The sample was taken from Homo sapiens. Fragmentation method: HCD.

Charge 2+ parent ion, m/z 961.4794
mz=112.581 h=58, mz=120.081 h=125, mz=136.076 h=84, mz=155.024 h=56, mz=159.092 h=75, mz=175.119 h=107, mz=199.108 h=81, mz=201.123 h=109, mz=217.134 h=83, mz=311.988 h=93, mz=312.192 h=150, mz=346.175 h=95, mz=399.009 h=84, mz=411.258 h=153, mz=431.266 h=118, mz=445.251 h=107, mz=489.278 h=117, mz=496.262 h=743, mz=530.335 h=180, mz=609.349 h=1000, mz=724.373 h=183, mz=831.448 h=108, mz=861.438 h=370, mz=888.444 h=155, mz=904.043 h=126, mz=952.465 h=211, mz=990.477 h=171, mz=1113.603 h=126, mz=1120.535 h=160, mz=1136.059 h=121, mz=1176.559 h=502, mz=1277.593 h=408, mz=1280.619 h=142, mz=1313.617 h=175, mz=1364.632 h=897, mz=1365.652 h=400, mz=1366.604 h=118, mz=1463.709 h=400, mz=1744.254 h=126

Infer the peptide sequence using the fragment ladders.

Precursor (2+) at m/z 961.4794: neutral mass 1920.944 Da.

Beginning at water plus a proton (19.018), read the y ions from the C-terminus:
y1 175.119: +156.101 = R
y? 496.262: +321.143 = a gap, left open
y? 609.349: +113.087 = L/I
y? 724.373: +115.024 = D
y? 861.438: +137.065 = H
y? 990.477: +129.039 = E
y? 1176.559: +186.082 = W
y? 1277.593: +101.034 = T
y? 1364.632: +87.039 = S
y? 1463.709: +99.077 = V
MH+ minus the last y ion: 458.24 = a gap, left open

b series, read from the N-terminus, beginning at a proton (1.007):
b? 346.175: +345.168 = a gap, left open
b? 1313.617: +967.442 = a gap, left open

From b 346.175, y 1463.709 and the neutral mass: 113.07 = L/I

Partial sequence: <gap 345.168>LVSTWEHDL<gap 321.143>R. L stands for leucine or isoleucine, which have the same mass.

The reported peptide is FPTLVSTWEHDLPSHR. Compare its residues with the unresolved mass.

FPT accounts for the 345.168 gap (calc. 345.169).
PSH accounts for the 321.143 gap (calc. 321.144).
Total: 1920.948 Da calculated, 1920.944 Da from the precursor.

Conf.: near certain
Interpreted peaks: imm(F) 120.081, imm(W) 159.092, y(1) 175.119, int PT 199.108, a(2) 217.134, int PTL 312.192, b(3) 346.175, int PTLV 411.258, y(4) 496.262, y(5) 609.349, y(6) 724.373, y(7) 861.438, prec-18(2+) 952.465, y(8) 990.477, y(9) 1176.559, y(10) 1277.593, b(11) 1313.617, y(11) 1364.632, y(12) 1463.709